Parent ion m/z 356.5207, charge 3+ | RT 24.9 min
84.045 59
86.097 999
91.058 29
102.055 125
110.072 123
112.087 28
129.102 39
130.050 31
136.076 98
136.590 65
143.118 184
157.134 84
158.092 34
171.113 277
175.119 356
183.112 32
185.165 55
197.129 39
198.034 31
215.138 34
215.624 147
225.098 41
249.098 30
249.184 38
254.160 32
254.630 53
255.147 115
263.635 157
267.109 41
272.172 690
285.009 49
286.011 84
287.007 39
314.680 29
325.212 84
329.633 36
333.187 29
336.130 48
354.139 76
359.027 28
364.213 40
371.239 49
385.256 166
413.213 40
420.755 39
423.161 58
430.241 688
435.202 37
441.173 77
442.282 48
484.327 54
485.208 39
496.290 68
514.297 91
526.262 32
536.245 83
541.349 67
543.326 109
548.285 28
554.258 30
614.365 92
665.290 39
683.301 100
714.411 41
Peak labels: y1 +R = 175.119, y2 +P = 272.172, y2++ = 136.590, y3 +L = 385.256, y4 +E = 514.297, y6 +SL = 714.411, b3 +SEH = 354.139, b4 +S = 441.173, b5 +L = 554.258, b6 +E = 683.301, y1-NH3 = 158.092, y2-H2O = 254.160, y2-NH3 = 255.147, y4-H2O = 496.290, b3-H2O = 336.130, b4-H2O = 423.161, b5-H2O = 536.245, b6-H2O = 665.290, a5 = 526.262, internal-HS = 225.098, internal-EH-H2O = 249.098, internal-EH = 267.109, Imm-E-H2O = 84.045, Imm-L/I = 86.097, Imm-E = 102.055, Imm-H = 110.072, Imm-R-NH3 = 112.087
Rank 1: SEHSLELPR
Reliability: 99%
Chemical formula: C45H74N14O16
Calculated mass: 1066.5407 Da
Explained intensity: 55%
Organism: Frankia alni
Measured neutral mass: 1066.540 Da

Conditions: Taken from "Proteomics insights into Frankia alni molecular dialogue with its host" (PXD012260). Source species: Frankia alni ACN14a. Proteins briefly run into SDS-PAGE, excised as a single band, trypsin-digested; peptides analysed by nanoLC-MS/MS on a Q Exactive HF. Sample conditions: strain: ACN14a. Digestion of the proteins employed trypsin.